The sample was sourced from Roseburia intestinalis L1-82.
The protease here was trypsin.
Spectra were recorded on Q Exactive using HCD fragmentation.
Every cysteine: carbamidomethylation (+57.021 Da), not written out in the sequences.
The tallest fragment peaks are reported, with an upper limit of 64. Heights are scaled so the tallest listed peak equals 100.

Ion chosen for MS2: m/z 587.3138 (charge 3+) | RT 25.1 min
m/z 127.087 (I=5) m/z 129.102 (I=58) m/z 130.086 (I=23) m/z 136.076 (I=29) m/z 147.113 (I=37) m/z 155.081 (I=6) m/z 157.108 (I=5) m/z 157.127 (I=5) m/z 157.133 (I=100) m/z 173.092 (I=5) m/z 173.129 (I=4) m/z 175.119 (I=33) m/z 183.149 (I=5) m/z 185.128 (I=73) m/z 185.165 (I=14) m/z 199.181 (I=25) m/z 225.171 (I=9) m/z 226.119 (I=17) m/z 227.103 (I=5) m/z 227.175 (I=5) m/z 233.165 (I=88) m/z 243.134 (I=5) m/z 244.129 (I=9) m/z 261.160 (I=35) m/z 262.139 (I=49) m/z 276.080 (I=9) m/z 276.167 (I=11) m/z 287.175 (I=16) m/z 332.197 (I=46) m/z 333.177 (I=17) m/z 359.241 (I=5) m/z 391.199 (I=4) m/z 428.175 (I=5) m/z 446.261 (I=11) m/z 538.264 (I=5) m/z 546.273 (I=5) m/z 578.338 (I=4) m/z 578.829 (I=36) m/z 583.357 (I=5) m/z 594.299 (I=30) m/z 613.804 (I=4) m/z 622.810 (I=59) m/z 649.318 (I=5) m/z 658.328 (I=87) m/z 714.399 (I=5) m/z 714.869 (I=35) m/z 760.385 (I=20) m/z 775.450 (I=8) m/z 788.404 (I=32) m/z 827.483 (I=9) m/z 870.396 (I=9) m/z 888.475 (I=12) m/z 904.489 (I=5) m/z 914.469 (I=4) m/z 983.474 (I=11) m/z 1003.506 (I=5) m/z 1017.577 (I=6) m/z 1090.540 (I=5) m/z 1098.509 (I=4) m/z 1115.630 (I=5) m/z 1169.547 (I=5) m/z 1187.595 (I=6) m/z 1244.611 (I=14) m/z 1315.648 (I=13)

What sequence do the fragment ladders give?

The precursor, m/z 587.3138 with charge state 3+, has neutral mass 1758.920 Da.

From the C-terminus, the y series, with water plus one proton (19.018) as its origin:
y1 147.113: +128.095 = K
y2 262.139: +115.026 = D
y3 333.177: +71.038 = A
y4 446.261: +113.084 = L/I
y 760.385: +314.124 = possibly Q + W
y 888.475: +128.090 = K
y 1003.506: +115.031 = D
y 1090.540: +87.034 = S
y 1187.595: +97.055 = P
y 1244.611: +57.016 = G
y 1315.648: +71.037 = A
From the last y ion up to MH+: 444.28 = residues not identified by this step

b ladder, starting at 1.007 for a proton, read from the N-terminus:
b2 185.128: +184.121 = possibly A + L/I
b3 332.197: +147.069 = F

Joining the ladders at b 332.197 and y 1315.648: 113.09 = L/I

Result: <184.121>FLAGPSDK<314.124>LADK, incomplete where a mass is shown. Mass does not tell L from I, so L stands for either.

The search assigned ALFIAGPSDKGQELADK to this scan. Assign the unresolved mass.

184.121 = AL (calculated 184.121)
314.124 = GQE (calculated 314.123)
Peptide mass: 1758.915 Da (calculated).

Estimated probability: 99%
Peaks accounted for: 147.11 [y_1] | 262.14 [y_2] | 333.18 [y_3] | 446.26 [y_4] | 760.39 [y_7] | 888.48 [y_8] | 1003.51 [y_9] | 1090.54 [y_10] | 1187.60 [y_11] | 594.30 [y_11^2] | 1244.61 [y_12] | 622.81 [y_12^2] | 1315.65 [y_13] | 658.33 [y_13^2] | 714.87 [y_14^2] | 788.40 [y_15^2] | 185.13 [b_2] | 332.20 [b_3] | 129.10 [y_1-H2O] | 130.09 [y_1-NH3] | 244.13 [y_2-H2O] | 613.80 [y_12-H2O^2] | 157.13 [a_2] | 127.09 [int GP-CO] | 155.08 [int GP] | 226.12 [int AGP] | 233.17 [int LF-CO] | 243.13 [int EL] | 261.16 [int LF]